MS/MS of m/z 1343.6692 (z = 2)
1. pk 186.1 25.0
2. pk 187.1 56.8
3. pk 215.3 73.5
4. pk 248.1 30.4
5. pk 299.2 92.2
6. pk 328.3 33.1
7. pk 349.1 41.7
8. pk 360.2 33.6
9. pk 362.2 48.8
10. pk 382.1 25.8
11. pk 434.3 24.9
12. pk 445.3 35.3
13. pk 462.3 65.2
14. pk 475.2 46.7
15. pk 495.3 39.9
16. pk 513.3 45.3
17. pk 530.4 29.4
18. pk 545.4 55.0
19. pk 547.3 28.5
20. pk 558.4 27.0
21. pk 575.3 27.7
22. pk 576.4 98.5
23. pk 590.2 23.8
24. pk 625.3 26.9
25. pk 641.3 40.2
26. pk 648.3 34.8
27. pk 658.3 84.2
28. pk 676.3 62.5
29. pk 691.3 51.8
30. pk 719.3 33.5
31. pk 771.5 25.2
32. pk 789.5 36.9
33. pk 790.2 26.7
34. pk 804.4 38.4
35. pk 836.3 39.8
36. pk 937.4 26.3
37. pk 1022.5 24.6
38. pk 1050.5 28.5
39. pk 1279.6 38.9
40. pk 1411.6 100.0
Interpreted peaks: 1411.6 y11, 576.4 y5, 658.3 b6-H2O, 215.3 b2, 676.3 b6, 187.1 a2, 691.3 y6, 362.2 y3, 475.2 y4, 513.3 b5, 495.3 b5-H2O, 804.4 y7, 789.5 b7, 328.3 b3, 248.1 y2, 558.4 y5-H2O, 771.5 b7-H2O, 1022.5 y8
ID: TILGQYIQADTAPEYW(+31.99)LDTLNTK
Posterior probability: 0.90
Modifications: dioxidation on W16
Calculated monoisotopic mass: 2685.3174 Da
Intensity explained: 53%
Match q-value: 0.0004
Species: Salmonella phage
Precursor neutral mass: 2685.324 Da

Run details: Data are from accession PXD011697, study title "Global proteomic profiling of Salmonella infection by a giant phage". The sample was taken from Salmonella phage SPN3US. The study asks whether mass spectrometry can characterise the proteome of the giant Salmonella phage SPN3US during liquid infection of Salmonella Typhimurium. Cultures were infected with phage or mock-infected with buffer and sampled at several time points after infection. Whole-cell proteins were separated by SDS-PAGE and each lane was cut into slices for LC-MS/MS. Sample details: material: cells; medium: M9CA medium with glucose. The proteins had been digested by trypsin. Mass spectrometer used: Orbitrap Fusion Lumos. The fragment scans are low resolution (about ±0.5 m/z).